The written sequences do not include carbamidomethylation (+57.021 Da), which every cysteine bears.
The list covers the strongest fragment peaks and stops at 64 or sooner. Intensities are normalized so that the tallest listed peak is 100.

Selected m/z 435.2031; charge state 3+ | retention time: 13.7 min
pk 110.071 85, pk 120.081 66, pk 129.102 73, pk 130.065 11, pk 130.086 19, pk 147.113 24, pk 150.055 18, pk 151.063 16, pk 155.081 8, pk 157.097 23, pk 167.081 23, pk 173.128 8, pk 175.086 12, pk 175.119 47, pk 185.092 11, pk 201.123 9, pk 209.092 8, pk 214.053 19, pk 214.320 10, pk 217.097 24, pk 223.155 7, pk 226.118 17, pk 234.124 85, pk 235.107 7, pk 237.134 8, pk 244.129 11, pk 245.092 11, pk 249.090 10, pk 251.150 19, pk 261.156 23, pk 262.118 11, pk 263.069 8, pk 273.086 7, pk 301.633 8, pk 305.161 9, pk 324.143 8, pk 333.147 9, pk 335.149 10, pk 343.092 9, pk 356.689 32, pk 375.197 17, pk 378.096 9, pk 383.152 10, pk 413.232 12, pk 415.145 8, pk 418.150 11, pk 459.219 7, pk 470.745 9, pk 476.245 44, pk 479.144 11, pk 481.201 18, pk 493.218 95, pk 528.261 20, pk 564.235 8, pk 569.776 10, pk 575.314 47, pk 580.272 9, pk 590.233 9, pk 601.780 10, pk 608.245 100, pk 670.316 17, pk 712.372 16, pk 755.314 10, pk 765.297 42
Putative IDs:
1. TM[Oxidation]DDLHVTNNK (prob. 99%)
Calculated monoisotopic mass: 1302.5874 Da
Mass error: +0.0 ppm
Intensity explained: 38%
From protein: Lumican (lum.S, A0A974DB16)
Neutral mass: 1302.587 Da
Order taken from the database: none
Ions assigned: 110.071: H immonium, 129.102: y1-H2O, 130.086: y1-NH3, 147.113: y1, 185.092: b2-CH4SO, 244.129: y2-NH3, 249.090: b2, 261.156: y2, 356.689: y6 2+, 375.197: y3, 378.096: int. M[Oxidation]DD, 413.232: y7 2+, 415.145: b4-CH4SO, 459.219: y4-NH3, 470.745: y8 2+, 476.245: y4, 479.144: b4, 481.201: int. DDLH, 528.261: y9 2+, 569.776: y10-CH4SO 2+, 575.314: y5, 601.780: y10 2+, 712.372: y6

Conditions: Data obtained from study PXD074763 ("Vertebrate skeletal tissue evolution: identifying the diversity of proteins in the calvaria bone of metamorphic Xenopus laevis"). The sample material stems from Xenopus laevis. Recorded for this sample: material: calvaria bone (frontoparietal); time: stage NF60 (metamorphic tadpole). Enzyme used for proteolysis: trypsin. MS2 spectra: HCD, acquired on Q Exactive HF-X.